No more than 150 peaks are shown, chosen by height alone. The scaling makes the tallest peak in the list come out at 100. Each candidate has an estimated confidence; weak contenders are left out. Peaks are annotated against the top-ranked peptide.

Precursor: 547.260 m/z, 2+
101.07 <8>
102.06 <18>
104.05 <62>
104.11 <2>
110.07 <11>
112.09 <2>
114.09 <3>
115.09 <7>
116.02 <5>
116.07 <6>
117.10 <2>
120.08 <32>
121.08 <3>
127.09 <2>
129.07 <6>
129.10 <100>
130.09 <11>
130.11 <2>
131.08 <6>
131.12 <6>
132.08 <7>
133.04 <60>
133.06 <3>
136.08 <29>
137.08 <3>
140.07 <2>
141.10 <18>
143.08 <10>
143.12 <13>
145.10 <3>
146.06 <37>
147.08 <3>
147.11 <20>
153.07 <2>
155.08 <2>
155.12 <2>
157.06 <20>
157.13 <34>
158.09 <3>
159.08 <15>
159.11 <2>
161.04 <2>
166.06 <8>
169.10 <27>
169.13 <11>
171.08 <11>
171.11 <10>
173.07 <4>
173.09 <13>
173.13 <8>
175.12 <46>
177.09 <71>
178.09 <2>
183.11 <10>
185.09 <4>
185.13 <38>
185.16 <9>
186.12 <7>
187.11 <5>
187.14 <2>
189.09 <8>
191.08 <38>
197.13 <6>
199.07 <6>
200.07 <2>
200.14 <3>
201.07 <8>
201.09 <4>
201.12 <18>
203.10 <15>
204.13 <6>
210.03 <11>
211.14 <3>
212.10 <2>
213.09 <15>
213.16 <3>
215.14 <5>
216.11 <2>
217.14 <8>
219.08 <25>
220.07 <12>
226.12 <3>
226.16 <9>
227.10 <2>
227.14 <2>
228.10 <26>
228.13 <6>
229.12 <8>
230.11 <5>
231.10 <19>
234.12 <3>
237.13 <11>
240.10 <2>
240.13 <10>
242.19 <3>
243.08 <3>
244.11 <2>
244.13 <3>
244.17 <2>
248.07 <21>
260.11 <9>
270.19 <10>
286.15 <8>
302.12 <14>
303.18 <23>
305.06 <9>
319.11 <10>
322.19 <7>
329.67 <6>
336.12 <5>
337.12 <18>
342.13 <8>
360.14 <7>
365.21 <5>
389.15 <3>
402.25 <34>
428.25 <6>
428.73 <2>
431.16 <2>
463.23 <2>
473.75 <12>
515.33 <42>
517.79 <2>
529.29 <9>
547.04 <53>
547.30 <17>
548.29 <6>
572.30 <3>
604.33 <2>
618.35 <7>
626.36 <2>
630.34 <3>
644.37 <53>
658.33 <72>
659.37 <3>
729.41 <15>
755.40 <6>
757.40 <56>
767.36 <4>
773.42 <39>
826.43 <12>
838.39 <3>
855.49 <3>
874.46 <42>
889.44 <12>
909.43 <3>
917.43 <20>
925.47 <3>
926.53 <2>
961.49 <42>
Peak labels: y2 = 177.09, y3 = 337.12, b2 = 270.19, b4 = 529.29, b5 = 658.33, b5^2 = 329.67, b6 = 757.40, b7 = 917.43, y2-H2O = 159.08, y3-H2O = 319.11, a5 = 630.34, a6 = 729.41, a7 = 889.44, imm E = 102.06, imm R-NH3 = 112.09, imm C(cam) = 133.04, y2 iso1 = 178.09
Peptide: LRVC[Carbamidomethyl]EVC[Carbamidomethyl]SA - fairly high
Modifications: carbamidomethylation on C4 and carbamidomethylation on C7; Molecular formula: C43H76N14O15S2; Theoretical neutral mass: 1092.5056 Da; Intensity explained: 20%; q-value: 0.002; Precursor neutral mass: 1092.505 Da

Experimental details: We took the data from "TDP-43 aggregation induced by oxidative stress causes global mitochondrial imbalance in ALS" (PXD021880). Biological source: Mus musculus. Proteins were cut into peptides with trypsin. Instrument of acquisition: Q Exactive HF. Where isotope peaks gave a fragment's charge, it was converted to its singly charged m/z.